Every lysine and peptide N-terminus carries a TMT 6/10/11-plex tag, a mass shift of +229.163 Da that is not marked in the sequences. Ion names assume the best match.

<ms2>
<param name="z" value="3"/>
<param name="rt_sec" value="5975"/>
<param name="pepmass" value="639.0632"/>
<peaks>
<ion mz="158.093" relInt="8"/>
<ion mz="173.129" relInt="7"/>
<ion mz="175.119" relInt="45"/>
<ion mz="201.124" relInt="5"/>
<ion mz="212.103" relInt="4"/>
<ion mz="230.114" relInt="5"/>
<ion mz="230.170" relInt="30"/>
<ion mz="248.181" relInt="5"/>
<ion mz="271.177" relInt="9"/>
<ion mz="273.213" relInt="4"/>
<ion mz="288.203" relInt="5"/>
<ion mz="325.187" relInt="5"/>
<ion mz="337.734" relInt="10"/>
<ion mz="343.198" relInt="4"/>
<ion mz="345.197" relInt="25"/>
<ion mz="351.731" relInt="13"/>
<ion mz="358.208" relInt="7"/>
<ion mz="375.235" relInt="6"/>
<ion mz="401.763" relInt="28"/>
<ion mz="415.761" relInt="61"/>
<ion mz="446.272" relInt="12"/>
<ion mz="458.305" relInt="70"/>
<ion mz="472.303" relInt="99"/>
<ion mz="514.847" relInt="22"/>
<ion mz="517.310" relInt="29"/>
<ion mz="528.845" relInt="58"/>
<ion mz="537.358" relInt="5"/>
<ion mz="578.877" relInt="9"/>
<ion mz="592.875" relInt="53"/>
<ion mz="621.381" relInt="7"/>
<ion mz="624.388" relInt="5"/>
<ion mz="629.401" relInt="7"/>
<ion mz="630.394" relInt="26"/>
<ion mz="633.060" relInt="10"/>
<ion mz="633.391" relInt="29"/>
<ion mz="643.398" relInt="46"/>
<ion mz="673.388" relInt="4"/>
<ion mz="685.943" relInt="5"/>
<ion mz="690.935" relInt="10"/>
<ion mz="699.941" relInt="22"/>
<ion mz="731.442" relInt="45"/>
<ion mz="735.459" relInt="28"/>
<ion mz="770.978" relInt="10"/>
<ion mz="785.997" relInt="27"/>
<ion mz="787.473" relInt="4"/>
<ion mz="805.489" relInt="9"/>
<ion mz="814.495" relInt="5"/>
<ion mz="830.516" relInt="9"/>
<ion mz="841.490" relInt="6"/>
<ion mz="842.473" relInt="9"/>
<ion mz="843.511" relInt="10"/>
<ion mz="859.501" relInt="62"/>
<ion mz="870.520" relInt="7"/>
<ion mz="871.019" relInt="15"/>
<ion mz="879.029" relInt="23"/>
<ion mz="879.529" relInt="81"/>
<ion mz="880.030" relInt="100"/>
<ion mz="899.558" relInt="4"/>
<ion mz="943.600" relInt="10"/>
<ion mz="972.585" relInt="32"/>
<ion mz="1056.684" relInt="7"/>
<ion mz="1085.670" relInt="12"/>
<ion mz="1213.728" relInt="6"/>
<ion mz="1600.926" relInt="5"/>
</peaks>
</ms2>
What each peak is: 175.119 (y1+ +R) | 288.203 (y2+ +I) | 375.235 (y3+ +S) | 446.272 (y4+ +A) | 517.310 (y5+ +A) | 630.394 (y6+ +L) | 731.442 (y7+ +T) | 859.501 (y8+ +Q) | 972.585 (y9+ +I) | 1085.670 (y10+ +L) | 1213.728 (y11+ +Q) | 785.997 (y12++ +K) | 345.197 (b1+ +D) | 351.731 (b2++ +K) | 830.516 (b3+ +Q) | 415.761 (b3++) | 943.600 (b4+ +L) | 472.303 (b4++) | 1056.684 (b5+ +I) | 528.845 (b5++) | 592.875 (b6++ +Q) | 643.398 (b7++ +T) | 699.941 (b8++ +L) | 735.459 (b9++ +A) | 770.978 (b10++ +A) | 814.495 (b11++ +S) | 158.093 (y1-NH3+) | 271.177 (y2-NH3+) | 358.208 (y3-NH3+) | 841.490 (y8-H2O+) | 842.473 (y8-NH3+) | 690.935 (b8-H2O++) | 805.489 (b11-H2O++) | 633.060 (parent-H2O+++) | 633.391 (parent-NH3+++) | 173.129 (int. SI-CO) | 201.124 (int. SI) | 212.103 (int. QT-H2O) | 230.114 (int. QT) | 325.187 (int. IQT-H2O) | 343.198 (int. IQT) | 230.170 (cleaved tag)
Potential peptides: {"DKQLIQTLAASIR": "99%"}
Molecular formula: C79[13C]8H153N21[15N]2O24
Theoretical neutral mass: 1914.1668 Da
Protein's organism: Drosophila melanogaster
Neutral mass: 1914.168 Da
Order not shown by the fragments: none

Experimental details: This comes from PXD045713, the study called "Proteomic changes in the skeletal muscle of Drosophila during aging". The sample was taken from Drosophila melanogaster. Conditions of this sample: run type: fraction series; strain: w1118; material: thorax (skeletal muscle), male; mixed conditions: age 1 week and 8 weeks; fraction: 13. The peptides come from proteins digested with trypsin. Mass spectrometer: Orbitrap Fusion. Fragmentation method: HCD.